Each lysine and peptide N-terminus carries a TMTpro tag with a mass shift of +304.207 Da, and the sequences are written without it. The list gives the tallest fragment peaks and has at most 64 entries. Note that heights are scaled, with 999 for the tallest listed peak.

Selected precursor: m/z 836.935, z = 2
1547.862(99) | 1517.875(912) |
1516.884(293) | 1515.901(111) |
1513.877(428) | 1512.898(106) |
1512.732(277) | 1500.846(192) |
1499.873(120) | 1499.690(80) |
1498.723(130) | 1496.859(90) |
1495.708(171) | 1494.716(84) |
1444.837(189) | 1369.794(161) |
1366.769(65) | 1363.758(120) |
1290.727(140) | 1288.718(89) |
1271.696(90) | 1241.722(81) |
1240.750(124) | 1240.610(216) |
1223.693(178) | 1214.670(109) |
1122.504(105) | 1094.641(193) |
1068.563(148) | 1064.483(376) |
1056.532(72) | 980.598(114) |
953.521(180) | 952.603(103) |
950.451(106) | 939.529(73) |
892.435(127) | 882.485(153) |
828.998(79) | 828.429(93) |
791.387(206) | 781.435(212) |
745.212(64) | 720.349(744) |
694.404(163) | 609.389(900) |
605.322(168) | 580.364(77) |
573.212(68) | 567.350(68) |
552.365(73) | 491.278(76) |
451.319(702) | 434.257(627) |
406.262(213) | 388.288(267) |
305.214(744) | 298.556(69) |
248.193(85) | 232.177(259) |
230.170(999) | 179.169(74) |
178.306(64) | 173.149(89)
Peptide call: EGNDATGDGTK - confident, 99%
Modifications: only the fixed ones
Chemical formula: C56[13C]14H115N15[15N]4O27
Theoretical neutral mass: 1671.8561 Da
Intensity explained: 41%
Bond coverage: 9 of 10
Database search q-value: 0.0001
Taxon: Mus musculus
Residues whose order the peaks leave open: G7-D8
Annotation: 609.389 y3; 305.214 tag ion; 720.349 b4; 451.319 y1; 434.257 b1; 1064.483 b8; 406.262 a1; 781.435 y5; 791.387 b5; 953.521 y7; 605.322 b3; 882.485 y6; 892.435 b6; 828.429 precursor-NH3²⁺; 491.278 b2; 552.365 y2

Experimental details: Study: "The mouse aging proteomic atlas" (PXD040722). The sample derives from Mus musculus. The proteins were cleaved with trypsin. Mass spectrometer used: Orbitrap Fusion Lumos.